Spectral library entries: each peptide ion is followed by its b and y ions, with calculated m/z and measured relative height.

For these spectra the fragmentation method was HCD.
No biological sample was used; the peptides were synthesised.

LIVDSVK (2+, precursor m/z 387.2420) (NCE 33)
<peaks>
• (660.393 0.311) <y6>
• (547.309 1.000) <y5>
• (448.240 0.333) <y4>
• (333.213 0.504) <y3>
• (246.181 0.179) <y2>
• (227.175 0.121) <b2>
• (147.113 0.421) <y1>
</peaks>

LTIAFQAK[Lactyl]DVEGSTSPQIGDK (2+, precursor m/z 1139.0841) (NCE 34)
<peaks>
• (1532.744 0.148) <y14>
• (1332.628 0.327) <y13>
• (1217.601 0.291) <y12>
• (1118.532 0.340) <y11>
• (989.490 0.343) <y10>
• (845.436 0.149) <y8>
• (744.389 0.202) <y7>
• (657.357 1.000) <y6>
• (432.245 0.253) <y4>
• (319.161 0.365) <y3>
• (215.139 0.260) <b2>
• (147.113 0.206) <y1>
</peaks>

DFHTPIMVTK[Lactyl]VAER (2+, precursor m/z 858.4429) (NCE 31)
<peaks>
• (1316.724 0.118) <y11>
• (1242.619 0.016) <b10>
• (1215.677 0.744) <y10>
• (1118.624 0.089) <y9>
• (1005.540 0.135) <y8>
• (941.455 0.019) <b8>
• (874.499 0.074) <y7>
• (775.431 0.177) <y6>
• (674.383 0.065) <y5>
• (598.262 0.044) <b5>
• (501.209 0.682) <b4>
• (400.162 1.000) <b3>
• (304.162 0.072) <y2>
• (175.119 0.525) <y1>
</peaks>

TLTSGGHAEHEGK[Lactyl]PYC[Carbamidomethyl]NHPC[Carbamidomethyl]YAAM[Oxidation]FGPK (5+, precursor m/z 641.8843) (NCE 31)
<peaks>
• (1408.614 0.014) <y12>
• (1177.523 0.038) <b12>
• (1153.489 0.009) <b20++>
• (1073.474 0.009) <b19++>
• (1060.459 0.049) <y9>
• (1020.434 0.038) <b27+++>
• (935.065 0.044) <y24+++>
• (920.053 0.016) <b24+++>
• (900.428 0.105) <y8>
• (897.051 0.038) <y22+++>
• (866.357 0.031) <y14++>
• (854.400 0.079) <b9>
• (819.381 0.031) <b15++>
• (769.329 0.036) <b20+++>
• (737.850 0.045) <b14++>
• (737.365 0.043) <y7>
• (666.328 0.105) <y6>
• (595.291 0.059) <y5>
• (579.260 0.017) <y10++>
• (560.755 0.029) <b11++>
• (517.262 0.116) <b6>
• (470.209 0.016) <y12+++>
• (450.718 0.006) <y8++>
• (448.255 0.323) <y4>
• (393.179 0.103) <b12+++>
• (316.187 0.089) <b3>
• (301.187 0.196) <y3>
• (298.149 0.144) <y5++>
• (244.166 0.459) <y2>
• (215.139 1.000) <b2>
• (147.113 0.178) <y1>
</peaks>

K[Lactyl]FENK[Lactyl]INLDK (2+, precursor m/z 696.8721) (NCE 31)
<peaks>
• (1192.621 0.912) <y9>
• (1131.604 0.128) <b8>
• (1045.552 1.000) <y8>
• (1018.520 0.012) <b7>
• (916.510 0.357) <y7>
• (802.467 0.271) <y6>
• (791.393 0.383) <b5>
• (623.819 0.153) <b9++>
• (602.351 0.461) <y5>
• (591.277 0.681) <b4>
• (566.306 0.155) <b8++>
• (523.280 0.088) <y8++>
• (509.764 0.075) <b7++>
• (489.267 0.951) <y4>
• (477.234 0.635) <b3>
• (458.759 0.045) <y7++>
• (396.200 0.219) <b5++>
• (375.224 0.234) <y3>
• (348.192 0.779) <b2>
• (262.140 0.905) <y2>
• (147.113 0.524) <y1>
</peaks>